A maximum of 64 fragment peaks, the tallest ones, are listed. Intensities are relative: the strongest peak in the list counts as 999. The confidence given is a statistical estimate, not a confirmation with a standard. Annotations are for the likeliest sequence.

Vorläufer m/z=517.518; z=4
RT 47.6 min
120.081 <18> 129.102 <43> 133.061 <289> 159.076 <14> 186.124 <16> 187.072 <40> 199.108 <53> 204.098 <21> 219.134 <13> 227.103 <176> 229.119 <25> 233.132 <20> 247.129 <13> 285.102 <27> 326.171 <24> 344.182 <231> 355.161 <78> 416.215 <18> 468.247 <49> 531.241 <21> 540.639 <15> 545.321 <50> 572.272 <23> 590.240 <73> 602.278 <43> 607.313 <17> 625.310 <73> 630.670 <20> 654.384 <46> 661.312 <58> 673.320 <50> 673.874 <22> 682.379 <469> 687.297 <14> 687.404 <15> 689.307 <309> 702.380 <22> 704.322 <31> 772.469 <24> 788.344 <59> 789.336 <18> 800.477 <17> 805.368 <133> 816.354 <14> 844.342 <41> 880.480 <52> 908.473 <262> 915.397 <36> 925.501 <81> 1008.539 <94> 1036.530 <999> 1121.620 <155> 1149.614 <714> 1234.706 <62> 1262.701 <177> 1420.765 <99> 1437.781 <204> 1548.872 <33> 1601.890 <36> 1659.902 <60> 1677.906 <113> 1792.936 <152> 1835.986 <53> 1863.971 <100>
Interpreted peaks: 133.061 y1 +N; 204.098 y2 +A; 704.322 y7; 805.368 y8 +T; 545.321 b4; 682.379 b5 +H; 908.473 b7 +PE; 1036.530 b8 +Q; 1149.614 b9 +L; 1262.701 b10 +I; 1420.765 b12 +TG; 1548.872 b13 +K; 1677.906 b14 +E; 1792.936 b15 +D; 1863.971 b16 +A; 187.072 y2-NH3; 687.297 y7-NH3; 788.344 y8-NH3; 702.380 b12-NH3++; 1659.902 b14-H2O; 654.384 a5; 880.480 a7; 1008.539 a8; 1121.620 a9; 1234.706 a10; 1835.986 a16; 159.076 internal-TG; 186.124 internal-GK; 199.108 internal-PE-CO; 227.103 internal-PE; 355.161 internal-PEQ; 416.215 internal-TGKE; 468.247 internal-PEQL; 120.081 immonium F
Candidate: RQLFHPEQLITGKEDAAN - possible, 50%; alternatively RQIFHPEQLITGKEDAAN - possible, 50%

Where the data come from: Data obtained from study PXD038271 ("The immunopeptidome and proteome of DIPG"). The sample was taken from Homo sapiens. Experimental condition: strain: SU-DIPG35; material: cultured cells; health: diffuse intrinsic pontine glioma; medium: tumor stem medium; extract: HLA-A2 peptide pull-down (BB7.2); method: Q Exactive Plus, nanoLC-MS/MS DDA. Digestion: none; peptides measured without protease treatment.